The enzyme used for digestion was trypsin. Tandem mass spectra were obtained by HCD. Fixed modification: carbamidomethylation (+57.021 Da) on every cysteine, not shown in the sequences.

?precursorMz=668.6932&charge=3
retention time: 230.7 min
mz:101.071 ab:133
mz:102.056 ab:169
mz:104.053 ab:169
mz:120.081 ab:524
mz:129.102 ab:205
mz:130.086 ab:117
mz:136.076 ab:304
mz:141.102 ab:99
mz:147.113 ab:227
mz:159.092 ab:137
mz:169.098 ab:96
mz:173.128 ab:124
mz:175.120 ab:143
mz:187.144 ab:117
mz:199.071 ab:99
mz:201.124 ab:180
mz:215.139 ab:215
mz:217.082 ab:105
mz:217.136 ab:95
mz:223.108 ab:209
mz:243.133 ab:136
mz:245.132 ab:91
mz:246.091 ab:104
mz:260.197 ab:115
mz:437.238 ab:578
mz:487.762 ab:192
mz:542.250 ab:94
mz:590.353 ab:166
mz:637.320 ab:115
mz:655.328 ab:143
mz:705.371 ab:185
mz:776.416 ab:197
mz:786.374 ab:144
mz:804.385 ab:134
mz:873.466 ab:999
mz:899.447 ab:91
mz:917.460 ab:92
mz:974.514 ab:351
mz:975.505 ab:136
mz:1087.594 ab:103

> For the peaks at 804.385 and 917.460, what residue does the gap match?
The observed gap, 113.075, agrees with the residue mass of leucine or isoleucine (L/I), 113.084.

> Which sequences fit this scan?
ESLETLMLITPADSGSVLK - 99%

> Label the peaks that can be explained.
102.06: a1, 104.05: imm(M), 129.10: y1-H2O, 130.09: y1-NH3, 141.10: internal-PA-CO, 147.11: y1, 169.10: internal-PA, 173.13: internal-SL-CO, 199.07: b2-H2O, 201.12: internal-SL, 215.14: y4-NH3++, 217.08: b2, 217.14: internal-LM-CO, 243.13: internal-LE, 245.13: internal-LM, 260.20: y2, 437.24: y9++, 487.76: y10++, 542.25: b5-H2O, 590.35: y6, 655.33: b6-H2O, 705.37: y7, 776.42: y8, 786.37: b7-H2O, 804.39: b7, 873.47: y9, 899.45: b8-H2O, 917.46: b8, 974.51: y10, 1087.59: y11

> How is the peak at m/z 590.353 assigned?
You are looking at y6 at m/z 590.353, which corresponds to the last 6 residues (SGSVLK), charge 1+.

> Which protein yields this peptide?
Band 4.1-like protein 5 (EPB41L5, Q9HCM4), residues 611 to 629.

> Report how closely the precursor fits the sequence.
Compared with the calculated m/z (668.6905), the error amounts to +4.0 ppm.

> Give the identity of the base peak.
m/z 873.466 is labelled y9, which refers to the last 9 residues (PADSGSVLK), charge 1+.